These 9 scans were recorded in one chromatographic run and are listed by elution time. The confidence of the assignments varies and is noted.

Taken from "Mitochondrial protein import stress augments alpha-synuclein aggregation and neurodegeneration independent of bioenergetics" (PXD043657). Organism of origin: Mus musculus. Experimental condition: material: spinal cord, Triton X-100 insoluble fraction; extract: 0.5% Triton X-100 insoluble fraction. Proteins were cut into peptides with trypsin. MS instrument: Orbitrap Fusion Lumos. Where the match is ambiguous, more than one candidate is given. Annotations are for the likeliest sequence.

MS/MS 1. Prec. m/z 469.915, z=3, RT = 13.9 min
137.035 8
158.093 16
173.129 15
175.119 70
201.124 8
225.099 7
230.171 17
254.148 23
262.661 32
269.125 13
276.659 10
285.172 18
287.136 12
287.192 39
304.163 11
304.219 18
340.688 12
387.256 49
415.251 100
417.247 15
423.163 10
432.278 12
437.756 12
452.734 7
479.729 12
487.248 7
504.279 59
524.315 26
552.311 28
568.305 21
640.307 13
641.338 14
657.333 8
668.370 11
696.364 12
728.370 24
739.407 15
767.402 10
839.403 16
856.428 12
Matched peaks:
y1 +R 175.119
y2 +E 304.163
y3 +L 417.247
y4 +S 504.279
y5 +H(ox) 657.333
y6 +A 728.370
y7 +Q 856.428
b1 +(tmt)-G 287.192
b2 +Q 415.251
b3 +H 552.311
b3^2 276.659
b4^2 +Q 340.688
b6^2 +AH(ox) 452.734
y1-17 158.093
y2-17 287.136
y4-17 487.248
y5-17 640.307
y7-17 839.403
a2 387.256
a3 524.315
internal SL-28 173.129
internal SL 201.124
internal AH(ox) 225.099
intact tag 230.171
Peptide candidates:
  (tmt)-GQHQAH(ox)SLER: 65%
  other: 35%
Precursor neutral mass: 1406.723 Da

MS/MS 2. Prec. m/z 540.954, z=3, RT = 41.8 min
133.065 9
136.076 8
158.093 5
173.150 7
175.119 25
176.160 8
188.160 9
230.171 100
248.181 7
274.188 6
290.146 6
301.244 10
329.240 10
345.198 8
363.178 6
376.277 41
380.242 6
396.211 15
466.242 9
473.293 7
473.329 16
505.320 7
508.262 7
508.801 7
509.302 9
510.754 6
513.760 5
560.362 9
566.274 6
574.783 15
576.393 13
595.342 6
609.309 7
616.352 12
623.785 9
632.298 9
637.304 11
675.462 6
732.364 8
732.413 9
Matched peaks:
y1 +K(tmt) 376.277
y6^2 513.760
b1 +(tmt)-V 329.240
b3 +HE 595.342
b7^2 566.274
y2-17 473.293
a1 301.244
intact tag 230.171
Peptide candidates:
  (tmt)-VHELEQQNK(tmt) plus a calcium ion in place of two protons (+37.947 Da), site not determined: 90%
Precursor neutral mass: 1619.840 Da

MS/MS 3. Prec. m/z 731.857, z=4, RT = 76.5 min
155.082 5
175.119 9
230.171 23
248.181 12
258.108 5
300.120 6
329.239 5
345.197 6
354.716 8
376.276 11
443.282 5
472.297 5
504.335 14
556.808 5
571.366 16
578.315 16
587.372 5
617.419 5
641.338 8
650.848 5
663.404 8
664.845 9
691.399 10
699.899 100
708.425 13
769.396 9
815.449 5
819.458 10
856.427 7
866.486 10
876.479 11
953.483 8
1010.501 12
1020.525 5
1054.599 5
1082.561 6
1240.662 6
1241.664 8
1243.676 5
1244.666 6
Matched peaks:
y1 +R 175.119
y7 641.338
y9 +GA 769.396
y10 +S 856.427
y11 +P 953.483
y12 +G 1010.501
b4 578.315
b5 +L 691.399
b6 +Q 819.458
b7 +G 876.479
a5 663.404
internal P(ox)GS 258.108
internal P(ox)GE 300.120
intact tag 230.171
Peptide candidates:
  (tmt)-GFSGLQGPP(ox)GSP(ox)GSP(ox)GEQGPSGASGPAGPR: 35%
  other: 65%
Precursor neutral mass: 2923.399 Da

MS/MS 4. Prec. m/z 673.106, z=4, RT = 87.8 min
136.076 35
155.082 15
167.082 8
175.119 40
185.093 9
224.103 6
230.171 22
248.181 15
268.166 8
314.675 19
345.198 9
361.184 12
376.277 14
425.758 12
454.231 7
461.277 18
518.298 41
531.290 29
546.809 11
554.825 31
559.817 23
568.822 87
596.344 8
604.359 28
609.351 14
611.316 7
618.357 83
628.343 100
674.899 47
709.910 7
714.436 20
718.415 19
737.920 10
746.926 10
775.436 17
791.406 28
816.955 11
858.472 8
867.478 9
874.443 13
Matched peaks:
y1 +R 175.119
y5 531.290
b1 +(tmt)-D 345.198
b5^2 425.758
b6^2 +A 461.277
intact tag 230.171
Peptide candidates:
  (tmt)-DLVHRAEQHASELQ(deam)SRAGALDR: 45%
  (tmt)-DLVHRAEQ(deam)HASELQSRAGALDR: 25%
  other: 30%
Precursor neutral mass: 2688.395 Da

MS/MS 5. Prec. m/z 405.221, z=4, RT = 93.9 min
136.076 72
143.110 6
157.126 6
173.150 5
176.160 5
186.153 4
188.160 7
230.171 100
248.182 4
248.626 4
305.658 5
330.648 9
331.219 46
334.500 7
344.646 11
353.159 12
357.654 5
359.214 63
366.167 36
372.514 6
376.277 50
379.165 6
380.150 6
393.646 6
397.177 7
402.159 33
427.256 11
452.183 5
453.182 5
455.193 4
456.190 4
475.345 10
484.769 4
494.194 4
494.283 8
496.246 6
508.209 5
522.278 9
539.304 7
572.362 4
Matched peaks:
y1 +K(tmt) 376.277
y2 +V 475.345
y6^2 484.769
b1 +(tmt)-E 359.214
b2 +Y 522.278
y3-17 572.362
a1 331.219
a2 494.283
internal D(ca)LL 380.150
internal D(ca)LLN 494.194
internal QD(ca)LL 508.209
imm. Y 136.076
intact tag 230.171
Peptide candidates:
  (tmt)-EYQDLLNVK(tmt) with a calcium ion in place of two protons (+37.947 Da) (unlocalised): 90%
Precursor neutral mass: 1616.855 Da

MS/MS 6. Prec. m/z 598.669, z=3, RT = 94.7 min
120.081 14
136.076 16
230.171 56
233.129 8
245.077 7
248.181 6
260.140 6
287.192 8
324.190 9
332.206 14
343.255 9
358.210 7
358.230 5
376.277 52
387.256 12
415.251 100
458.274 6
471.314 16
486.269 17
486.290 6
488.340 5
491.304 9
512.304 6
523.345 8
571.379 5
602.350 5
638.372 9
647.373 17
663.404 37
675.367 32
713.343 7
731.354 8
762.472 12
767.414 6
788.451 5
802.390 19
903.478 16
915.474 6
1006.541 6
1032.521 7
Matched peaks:
y1 +K(tmt) 376.277
y2 +F 523.345
y4 +GT(-h2o) 663.404
y4^2 332.206
y5 +V 762.472
y7 +DE 1006.541
b1 +(tmt)-G 287.192
b2 +Q 415.251
b3 +P 512.304
b4 +Y 675.367
b5 +I 788.451
b6 +D 903.478
b7 +E 1032.521
a2 387.256
a4 647.373
internal DE 245.077
imm. F 120.081
imm. Y 136.076
intact tag 230.171
Peptide candidates:
  (tmt)-GQPYIDEVGT(-h2o)FK(tmt): 90%
PTMs: a TMT 6/10/11-plex tag on the N-terminus, dehydration on T10 and a TMT 6/10/11-plex tag on K12; Precursor neutral mass: 1792.985 Da; Order not fixed by the main ion series: G9-T10

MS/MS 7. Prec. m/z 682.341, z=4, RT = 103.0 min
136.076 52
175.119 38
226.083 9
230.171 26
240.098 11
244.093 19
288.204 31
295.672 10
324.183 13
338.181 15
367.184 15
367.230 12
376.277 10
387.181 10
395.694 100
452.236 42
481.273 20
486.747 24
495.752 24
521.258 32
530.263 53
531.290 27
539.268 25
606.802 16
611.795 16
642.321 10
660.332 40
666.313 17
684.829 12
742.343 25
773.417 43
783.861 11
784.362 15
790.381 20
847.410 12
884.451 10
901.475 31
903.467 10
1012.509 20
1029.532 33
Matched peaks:
y1 +R 175.119
y2 +L 288.204
y4 +NE 531.290
y5 +E 660.332
y6 +L 773.417
y7 +Q 901.475
y8 +Q 1029.532
b1 +(tmt)-H 367.230
b2 +N 481.273
b3^2 +H(cam) 338.181
b4 +D 790.381
b4^2 395.694
b5 +L 903.467
b5^2 452.236
b6^2 +S 495.752
b7^2 +S 539.268
b9^2 +YQ 684.829
b10^2 +D 742.343
y5-18 642.321
y7-17 884.451
y8-17 1012.509
b4-17^2 387.181
b6-18^2 486.747
b7-18^2 530.263
b8-18^2 611.795
b11-18^2 783.861
b11-17^2 784.362
internal QD 244.093
imm. Y 136.076
intact tag 230.171
Peptide candidates:
  (tmt)-HNH(cam)DLSSYQDTIQQLENELR: 75%
  other: 25%
Precursor neutral mass: 2725.335 Da

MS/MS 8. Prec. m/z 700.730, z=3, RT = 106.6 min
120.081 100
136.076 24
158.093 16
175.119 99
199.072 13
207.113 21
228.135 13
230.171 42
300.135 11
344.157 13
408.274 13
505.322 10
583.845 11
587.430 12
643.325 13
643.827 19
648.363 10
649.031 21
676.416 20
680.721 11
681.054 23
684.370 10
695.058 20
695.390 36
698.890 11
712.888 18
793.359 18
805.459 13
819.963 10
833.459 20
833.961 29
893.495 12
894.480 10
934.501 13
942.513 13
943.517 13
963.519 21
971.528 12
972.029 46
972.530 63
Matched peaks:
y1 +R 175.119
y5 676.416
y6 +E 805.459
y7 +E 934.501
y10^2 +SLE(na) 643.325
b1 +(tmt)-K(tmt) 587.430
b3^2 +VE 408.274
b6^2 +SLE(na) 583.845
b7^2 +E 648.363
b8^2 +E 712.888
b10^2 +IQ 833.459
y1-17 158.093
prec-17^3 695.058
imm. F 120.081
intact tag 230.171
y10^2+i 643.827
prec-17^3+i 695.390
b10^2+i 833.961
Peptide candidates:
  (tmt)-K(tmt)VESLEEEIQFLR and a sodium ion in place of a proton (+21.982 Da), position not fixed by the fragments: 90%
Precursor neutral mass: 2099.168 Da

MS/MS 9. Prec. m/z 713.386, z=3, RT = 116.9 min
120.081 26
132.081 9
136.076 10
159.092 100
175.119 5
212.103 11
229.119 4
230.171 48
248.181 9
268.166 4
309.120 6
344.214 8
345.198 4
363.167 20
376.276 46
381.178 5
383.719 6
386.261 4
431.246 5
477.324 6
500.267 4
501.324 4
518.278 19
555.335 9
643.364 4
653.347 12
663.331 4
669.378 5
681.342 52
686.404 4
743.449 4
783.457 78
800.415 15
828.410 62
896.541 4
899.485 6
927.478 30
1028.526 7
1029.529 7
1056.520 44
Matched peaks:
y1 +K(tmt) 376.276
y4 +NN(-nh3)V 686.404
y5 +P 783.457
y6 +I 896.541
b1 +(tmt)-N 344.214
b2 +S 431.246
b3 +S 518.278
b4 +Y 681.342
b5 +F 828.410
b6 +V 927.478
b7 +E 1056.520
y3-17 555.335
y4-17 669.378
y5-17^2 383.719
b3-18 500.267
b4-18 663.331
a4 653.347
a5 800.415
a6 899.485
a7 1028.526
internal PN 212.103
internal VE 229.119
internal PNN(-nh3) 309.120
imm. F 120.081
imm. Y 136.076
imm. W 159.092
intact tag 230.171
a7+i 1029.529
Peptide candidates:
  (tmt)-NSSYFVEWIPNN(-nh3)VK(tmt): 65%
  (tmt)-NSSYFVEWIPN(-nh3)NVK(tmt): 5%
  other: 30%
Precursor neutral mass: 2137.136 Da